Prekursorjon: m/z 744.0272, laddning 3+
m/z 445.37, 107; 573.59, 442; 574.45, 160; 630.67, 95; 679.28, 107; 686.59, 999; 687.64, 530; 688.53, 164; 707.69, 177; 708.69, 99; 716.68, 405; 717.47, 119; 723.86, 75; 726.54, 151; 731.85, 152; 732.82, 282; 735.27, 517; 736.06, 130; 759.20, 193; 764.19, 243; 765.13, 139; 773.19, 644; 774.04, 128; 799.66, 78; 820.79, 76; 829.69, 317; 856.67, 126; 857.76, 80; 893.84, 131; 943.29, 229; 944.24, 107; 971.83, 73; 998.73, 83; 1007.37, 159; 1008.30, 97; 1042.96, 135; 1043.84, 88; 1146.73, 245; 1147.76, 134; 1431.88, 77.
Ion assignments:
m/z 445.37: y4
m/z 573.59: y5 or b10^2+
m/z 630.67: b11^2+
m/z 686.59: y6
m/z 687.64: y6 M+1
m/z 707.69: b13-H2O^2+
m/z 716.68: b13^2+
m/z 726.54: a7
m/z 764.19: b14-H2O^2+
m/z 773.19: b14^2+
m/z 799.66: y7
m/z 820.79: b15-H2O^2+
m/z 829.69: b15^2+
m/z 856.67: y8
m/z 857.76: y8 M+1
m/z 893.84: b16^2+
m/z 943.29: b17^2+
m/z 971.83: y9
m/z 1007.37: b18^2+
m/z 1042.96: b19^2+
m/z 1431.88: b13
Peptide call: DATEVTHEDFNDGIIQVQAK
Reliability: confident
Next best: none in contention
Modified residues: none; Chemical formula: C95H148N26O36; Calculated mass: 2229.0550 Da; Intensity explained: 64%; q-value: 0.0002; Protein match: AAA+ ATPase domain-containing protein (SELMODRAFT_180681, D8QPI5); Position in protein: 392-411; Organism: Selaginella moellendorffii; Measured neutral mass: 2229.060 Da; Stretches of unproven order: D1-N11

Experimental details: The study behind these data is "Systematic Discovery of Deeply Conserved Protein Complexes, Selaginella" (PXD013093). The material is from Selaginella moellendorffii. Sample conditions: run type: fraction series; material: green tissue; extract: native protein extract, size exclusion chromatography; fraction: SEC fraction 04. Digest: trypsin. The peptides were measured on Orbitrap Fusion Lumos. Fragment masses are of low resolution, good to about 0.5 m/z.